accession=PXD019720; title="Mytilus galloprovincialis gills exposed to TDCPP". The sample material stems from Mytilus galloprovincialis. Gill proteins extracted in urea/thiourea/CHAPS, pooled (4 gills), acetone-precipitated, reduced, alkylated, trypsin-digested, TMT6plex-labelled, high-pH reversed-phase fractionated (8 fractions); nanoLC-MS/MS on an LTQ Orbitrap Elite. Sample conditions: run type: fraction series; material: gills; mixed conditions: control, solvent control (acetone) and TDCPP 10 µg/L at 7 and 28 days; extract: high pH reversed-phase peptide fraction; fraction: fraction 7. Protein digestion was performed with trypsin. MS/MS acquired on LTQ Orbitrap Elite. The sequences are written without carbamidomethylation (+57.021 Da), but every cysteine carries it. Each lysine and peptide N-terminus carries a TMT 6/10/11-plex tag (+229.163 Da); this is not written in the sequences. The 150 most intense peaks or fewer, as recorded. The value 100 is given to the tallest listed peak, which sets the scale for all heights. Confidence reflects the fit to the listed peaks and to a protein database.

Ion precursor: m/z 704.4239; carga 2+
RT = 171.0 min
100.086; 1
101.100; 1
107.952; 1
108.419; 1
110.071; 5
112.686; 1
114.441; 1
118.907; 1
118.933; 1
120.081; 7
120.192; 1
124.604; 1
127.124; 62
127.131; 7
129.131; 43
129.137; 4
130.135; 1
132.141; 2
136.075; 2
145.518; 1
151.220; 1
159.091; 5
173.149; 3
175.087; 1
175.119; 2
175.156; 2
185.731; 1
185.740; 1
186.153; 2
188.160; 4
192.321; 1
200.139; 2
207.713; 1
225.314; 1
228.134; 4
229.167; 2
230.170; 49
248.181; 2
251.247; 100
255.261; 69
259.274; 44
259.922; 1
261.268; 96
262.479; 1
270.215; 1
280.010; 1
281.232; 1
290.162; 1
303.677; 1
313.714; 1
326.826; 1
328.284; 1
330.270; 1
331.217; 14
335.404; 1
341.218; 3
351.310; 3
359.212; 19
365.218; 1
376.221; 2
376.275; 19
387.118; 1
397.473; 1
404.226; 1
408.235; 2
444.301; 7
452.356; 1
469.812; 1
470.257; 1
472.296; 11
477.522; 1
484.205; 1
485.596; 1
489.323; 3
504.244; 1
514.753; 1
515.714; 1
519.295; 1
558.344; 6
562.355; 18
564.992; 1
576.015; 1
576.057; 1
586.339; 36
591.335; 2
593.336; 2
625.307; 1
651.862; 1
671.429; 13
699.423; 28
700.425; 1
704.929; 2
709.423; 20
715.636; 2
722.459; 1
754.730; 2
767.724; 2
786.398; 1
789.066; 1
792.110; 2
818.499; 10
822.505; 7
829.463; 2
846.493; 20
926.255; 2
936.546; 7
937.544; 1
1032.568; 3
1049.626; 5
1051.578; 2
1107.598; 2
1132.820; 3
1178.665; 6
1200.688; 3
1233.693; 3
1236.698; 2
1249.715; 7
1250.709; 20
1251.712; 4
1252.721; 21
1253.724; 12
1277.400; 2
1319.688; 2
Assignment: ELNLFWK
Assignment confidence: 99%
Modified residues: only the fixed ones
Molecular formula: C63[13C]8H108N12[15N]2O15
Precursor mass error: +0.3 ppm
Intensity explained: 45%
Cleavages seen: 6 of 6
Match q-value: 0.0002
Species: Mytilus galloprovincialis
Residues the ladder does not order: none
Identified fragments:
- imm(F), 120.081
- reporter ion, 127.124
- reporter ion, 127.131
- reporter ion, 129.131
- reporter ion, 129.137
- reporter ion, 130.135
- imm(W), 159.091
- cleaved tag, 230.170
- a1, 331.217
- int(LNL), 341.218
- b1, 359.212
- y1, 376.275
- a2, 444.301
- b2, 472.296
- a3, 558.344
- y2, 562.355
- b3, 586.339
- a4, 671.429
- b4, 699.423
- b4+i, 700.425
- y3, 709.423
- a5, 818.499
- y4, 822.505
- b5-NH3, 829.463
- b5, 846.493
- y5, 936.546
- y5+i, 937.544
- b6, 1032.568
- y6, 1049.626